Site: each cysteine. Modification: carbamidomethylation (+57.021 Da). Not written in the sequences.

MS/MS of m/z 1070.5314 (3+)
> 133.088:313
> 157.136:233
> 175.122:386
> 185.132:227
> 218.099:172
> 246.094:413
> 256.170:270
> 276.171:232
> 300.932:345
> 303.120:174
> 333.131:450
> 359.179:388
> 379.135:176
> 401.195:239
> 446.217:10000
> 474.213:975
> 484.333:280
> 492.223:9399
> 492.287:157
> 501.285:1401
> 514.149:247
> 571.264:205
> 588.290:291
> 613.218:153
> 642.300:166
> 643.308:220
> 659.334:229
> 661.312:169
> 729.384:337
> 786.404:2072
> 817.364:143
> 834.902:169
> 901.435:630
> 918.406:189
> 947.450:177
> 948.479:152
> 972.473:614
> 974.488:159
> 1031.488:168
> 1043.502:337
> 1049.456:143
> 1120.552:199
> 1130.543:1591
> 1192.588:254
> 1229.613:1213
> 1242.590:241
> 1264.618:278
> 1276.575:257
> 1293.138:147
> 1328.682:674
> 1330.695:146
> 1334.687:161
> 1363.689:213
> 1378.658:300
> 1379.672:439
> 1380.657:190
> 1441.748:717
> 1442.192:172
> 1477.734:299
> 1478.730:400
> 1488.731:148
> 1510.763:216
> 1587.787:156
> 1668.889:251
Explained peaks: {"y1+ +R": 175.122, "y23++": 1242.590, "y28++": 1442.192, "y29++ +A": 1477.734, "b2+ +AI": 185.132, "b3+ +A": 256.170, "b18+": 1587.787, "y9-NH3+": 1120.552, "y18-NH3++": 974.488, "a2+": 157.136}
Assignment: AIAAGGN(deam)AVMLGSMLAGTDESPGDTEIYQGRR (confidence 30%) / AIAAGGNAVMLGSMLAGTDESPGDTEIYQGRR with an M+1 precursor (confidence 20%)
A deamidated peptide is hard to tell from a heavier isotope of the unmodified one.
Neutral mass: 3208.572 Da

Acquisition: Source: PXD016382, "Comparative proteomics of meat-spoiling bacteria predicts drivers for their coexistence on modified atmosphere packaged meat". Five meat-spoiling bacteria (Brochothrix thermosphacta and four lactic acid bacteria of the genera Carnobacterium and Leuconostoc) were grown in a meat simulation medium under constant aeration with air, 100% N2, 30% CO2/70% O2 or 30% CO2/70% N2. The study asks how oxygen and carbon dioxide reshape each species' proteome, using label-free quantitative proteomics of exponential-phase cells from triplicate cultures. The protein sample was treated with trypsin for digestion. Recorded with HCD fragmentation (instrument: Q Exactive HF-X).